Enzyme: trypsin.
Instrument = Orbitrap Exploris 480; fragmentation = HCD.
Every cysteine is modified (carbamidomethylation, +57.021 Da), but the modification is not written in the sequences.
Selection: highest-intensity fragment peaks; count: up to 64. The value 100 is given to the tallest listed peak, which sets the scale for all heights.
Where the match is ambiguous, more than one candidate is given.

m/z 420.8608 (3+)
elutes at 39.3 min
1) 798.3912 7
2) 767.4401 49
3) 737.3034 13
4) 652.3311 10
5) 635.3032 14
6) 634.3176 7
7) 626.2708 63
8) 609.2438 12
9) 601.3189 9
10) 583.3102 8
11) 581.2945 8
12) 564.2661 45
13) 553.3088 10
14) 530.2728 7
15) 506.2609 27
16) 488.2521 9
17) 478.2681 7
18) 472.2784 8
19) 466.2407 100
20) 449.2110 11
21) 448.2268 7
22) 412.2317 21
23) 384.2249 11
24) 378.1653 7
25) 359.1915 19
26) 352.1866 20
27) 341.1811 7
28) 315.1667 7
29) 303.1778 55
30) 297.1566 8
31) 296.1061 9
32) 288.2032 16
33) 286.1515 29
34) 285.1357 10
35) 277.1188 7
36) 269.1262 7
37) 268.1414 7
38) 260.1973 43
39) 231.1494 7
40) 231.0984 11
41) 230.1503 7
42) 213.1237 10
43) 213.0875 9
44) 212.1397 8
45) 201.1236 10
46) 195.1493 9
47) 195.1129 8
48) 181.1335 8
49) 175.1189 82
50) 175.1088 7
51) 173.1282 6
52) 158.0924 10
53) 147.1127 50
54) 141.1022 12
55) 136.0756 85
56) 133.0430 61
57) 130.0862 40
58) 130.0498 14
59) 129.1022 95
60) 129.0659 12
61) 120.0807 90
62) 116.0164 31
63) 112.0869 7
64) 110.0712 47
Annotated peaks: imm(R-NH3) (112.0869) | imm(F) (120.0807) | imm(C(cam)) (133.0430) | imm(Y) (136.0756) | y1-NH3 (158.0924) | y1 (175.1189) | b2-H2O (212.1397) | internal TE-H2O (213.0875) | b2-NH3 (213.1237) | b2 (230.1503) | internal TE (231.0984) | internal EF (277.1188) | y2-NH3 (286.1515) | y2 (303.1778) | b3-H2O (341.1811) | b3 (359.1915) | y8(3+) (378.1653) | y3-H2O (448.2268) | y3-NH3 (449.2110) | y3 (466.2407) | a4 (478.2681) | b4-H2O (488.2521) | b4 (506.2609) | y4-NH3 (609.2438) | y4 (626.2708) | b5 (635.3032) | y5-H2O (737.3034)
Candidates, best first:
1) KTEFECYQR	very strong
Explained intensity: 53% | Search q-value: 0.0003 | Neutral mass: 1259.561 Da